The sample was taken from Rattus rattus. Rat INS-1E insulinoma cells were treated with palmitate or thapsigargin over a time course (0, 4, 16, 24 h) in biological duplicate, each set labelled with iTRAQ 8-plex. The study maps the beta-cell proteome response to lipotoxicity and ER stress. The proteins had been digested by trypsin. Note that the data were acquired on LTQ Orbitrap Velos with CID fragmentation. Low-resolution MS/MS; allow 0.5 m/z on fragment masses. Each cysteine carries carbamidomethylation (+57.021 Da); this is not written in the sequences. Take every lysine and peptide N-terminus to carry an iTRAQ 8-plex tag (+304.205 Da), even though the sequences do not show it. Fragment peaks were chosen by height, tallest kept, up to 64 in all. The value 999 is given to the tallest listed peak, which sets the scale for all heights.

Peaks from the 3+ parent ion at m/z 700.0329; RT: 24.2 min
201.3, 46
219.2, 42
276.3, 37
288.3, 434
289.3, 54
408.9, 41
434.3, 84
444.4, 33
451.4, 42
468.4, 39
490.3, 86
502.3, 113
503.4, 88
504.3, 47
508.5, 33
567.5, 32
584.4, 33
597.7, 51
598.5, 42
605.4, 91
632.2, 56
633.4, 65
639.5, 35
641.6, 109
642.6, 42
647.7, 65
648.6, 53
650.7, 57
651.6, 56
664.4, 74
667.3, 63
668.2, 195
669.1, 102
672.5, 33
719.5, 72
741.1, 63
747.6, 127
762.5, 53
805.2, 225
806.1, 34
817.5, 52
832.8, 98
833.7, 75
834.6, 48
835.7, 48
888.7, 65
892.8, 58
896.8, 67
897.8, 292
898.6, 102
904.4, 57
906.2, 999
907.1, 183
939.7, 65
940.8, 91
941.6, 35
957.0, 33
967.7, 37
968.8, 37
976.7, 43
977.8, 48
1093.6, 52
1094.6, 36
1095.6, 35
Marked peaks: y2 at 288.3; b1 at 434.3; y4 at 490.3; y5 at 605.4; b3 at 633.4; b6(2+) at 641.6; b8(2+) at 747.6; b4 at 762.5; b9(2+) at 805.2; y7 at 817.5; y12(2+) at 832.8; b11(2+) at 906.2
ID: EAQEKSPDDSDLR
Confidence: near certain, 99%
PTMs: only the fixed ones; Molecular formula: C73[13C]14H144N24[15N]2O33; Theoretical neutral mass: 2097.0799 Da; Mass error: -1.5 ppm; Intensity explained: 42%; Backbone bonds with an ion: 7 of 12; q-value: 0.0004; Source protein: Rho GTPase-activating protein 18 (Arhgap18, A6JPF6); Location: 179-191; Precursor neutral mass: 2097.077 Da